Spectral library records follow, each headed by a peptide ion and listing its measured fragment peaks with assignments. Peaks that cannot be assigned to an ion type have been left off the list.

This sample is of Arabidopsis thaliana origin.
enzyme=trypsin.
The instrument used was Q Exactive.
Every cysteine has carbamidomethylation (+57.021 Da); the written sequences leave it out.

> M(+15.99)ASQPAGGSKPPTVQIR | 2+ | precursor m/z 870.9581
x 155.081, abundance 7, annotation b2-64
x 175.119, abundance 9, annotation y1
x 191.085, abundance 16, annotation a2
x 216.097, abundance 2, annotation int(SQ)
x 219.079, abundance 39, annotation b2
x 288.100, abundance 2, annotation b3-18
x 306.112, abundance 4, annotation b3
x 370.170, abundance 7, annotation b4-64
x 416.158, abundance 4, annotation b4-18
x 498.266, abundance 23, annotation int(PAGGSK)
x 654.377, abundance 26, annotation y13(2+)
x 709.398, abundance 4, annotation y14-18(2+)
x 709.888, abundance 7, annotation y14-17(2+)
x 713.430, abundance 10, annotation y6
x 793.449, abundance 7, annotation y7-17
x 810.484, abundance 100, annotation y7
x 1082.639, abundance 6, annotation y10
x 1139.660, abundance 29, annotation y11
x 1210.691, abundance 14, annotation y12
x 1290.728, abundance 3, annotation y13-17
x 1307.744, abundance 95, annotation y13
Probability correct: 0.99

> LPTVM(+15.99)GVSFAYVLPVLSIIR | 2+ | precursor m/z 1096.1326
x 175.119, abundance 13, annotation y1
x 181.097, abundance 16, annotation int(PT-18)
x 183.149, abundance 15, annotation a2
x 197.128, abundance 3, annotation int(PV)
x 199.108, abundance 9, annotation int(PT)
x 211.144, abundance 15, annotation b2
x 280.165, abundance 13, annotation int(PTV-18)
x 294.180, abundance 17, annotation b3-18
x 298.176, abundance 9, annotation int(PTV)
x 304.135, abundance 3, annotation int(VM(+15.99)G)
x 312.193, abundance 18, annotation b3
x 411.260, abundance 6, annotation b4
x 445.208, abundance 8, annotation int(PTVM(+15.99))
x 502.233, abundance 1, annotation int(PTVM(+15.99)G)
x 558.295, abundance 1, annotation b5
x 601.303, abundance 9, annotation int(PTVM(+15.99)GV)
x 780.492, abundance 3, annotation y7-17
x 797.523, abundance 54, annotation y7
x 910.603, abundance 30, annotation y8
x 1009.678, abundance 25, annotation y9
x 1172.739, abundance 43, annotation y10
x 1243.787, abundance 40, annotation y11
x 1390.841, abundance 24, annotation y12
x 1391.845, abundance 33, annotation y12 13C
x 1477.876, abundance 100, annotation y13
x 1576.963, abundance 11, annotation y14
x 1633.961, abundance 52, annotation y15
x 1780.979, abundance 3, annotation y16
x 1917.124, abundance 10, annotation y18-64
Probability correct: 0.99

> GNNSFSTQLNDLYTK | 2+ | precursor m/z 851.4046
x 120.081, abundance 87, annotation imm(F)
x 129.102, abundance 83, annotation y1-18
x 130.087, abundance 4, annotation y1-17
x 136.076, abundance 100, annotation imm(Y)
x 147.113, abundance 45, annotation y1
x 155.045, abundance 10, annotation b2-17
x 172.071, abundance 48, annotation b2
x 202.082, abundance 24, annotation int(NS)
x 230.114, abundance 10, annotation int(TQ)
x 248.161, abundance 58, annotation y2
x 269.088, abundance 26, annotation b3-17
x 343.163, abundance 42, annotation int(LND)
x 411.223, abundance 70, annotation y3
x 524.307, abundance 37, annotation y4
x 753.381, abundance 43, annotation y6
x 866.461, abundance 47, annotation y7
x 977.493, abundance 18, annotation y8-17
x 1095.578, abundance 25, annotation y9
x 1182.610, abundance 51, annotation y10
Probability correct: 0.99

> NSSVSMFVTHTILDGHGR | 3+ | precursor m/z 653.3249
x 159.113, abundance 18, annotation int(SV-28)
x 174.087, abundance 23, annotation a2
x 175.119, abundance 40, annotation y1
x 185.056, abundance 8, annotation b2-17
x 187.108, abundance 7, annotation int(SV)
x 191.085, abundance 3, annotation int(SM-28)
x 195.088, abundance 6, annotation int(GH)
x 202.082, abundance 37, annotation b2
x 219.080, abundance 18, annotation int(SM)
x 239.114, abundance 25, annotation int(TH)
x 271.104, abundance 28, annotation b3-18
x 366.148, abundance 12, annotation int(SMF)
x 426.220, abundance 100, annotation y4
x 494.259, abundance 12, annotation y9-18(2+)
x 503.270, abundance 7, annotation y9(2+)
x 541.247, abundance 15, annotation y5
x 544.787, abundance 6, annotation y10-18(2+)
x 553.793, abundance 3, annotation y10(2+)
x 676.865, abundance 6, annotation y12(2+)
x 767.417, abundance 51, annotation y7
x 777.392, abundance 3, annotation y14-17(2+)
x 786.390, abundance 12, annotation b15-18(2+)
x 868.466, abundance 63, annotation y8
x 1005.526, abundance 46, annotation y9
x 1106.568, abundance 55, annotation y10
x 1205.653, abundance 19, annotation y11
x 1352.725, abundance 3, annotation y12
Probability correct: 0.99